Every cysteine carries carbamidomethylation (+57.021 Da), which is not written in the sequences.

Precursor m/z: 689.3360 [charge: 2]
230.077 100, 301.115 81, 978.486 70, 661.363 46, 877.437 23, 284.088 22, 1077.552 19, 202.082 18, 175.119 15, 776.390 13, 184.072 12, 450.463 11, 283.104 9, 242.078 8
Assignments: 175.119 -> y1, 202.082 -> a2, 230.077 -> b2, 283.104 -> b3-H2O, 284.088 -> b3-NH3, 301.115 -> b3, 661.363 -> y6, 776.390 -> y7, 877.437 -> y8, 978.486 -> y9, 1077.552 -> y10
Likeliest peptide: NDAVTTDGVQTTR [high]
Molecular formula: C54H92N18O24 | Monoisotopic mass: 1376.6532 Da | Explained intensity: 93% | Backbone bonds with an ion: 7 of 12 | Measured neutral mass: 1376.657 Da | Termini: one end was not made by the enzyme

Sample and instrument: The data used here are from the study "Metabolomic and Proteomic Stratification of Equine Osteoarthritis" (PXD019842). Organism: Equus caballus. Digestion: trypsin. The data come from Q Exactive.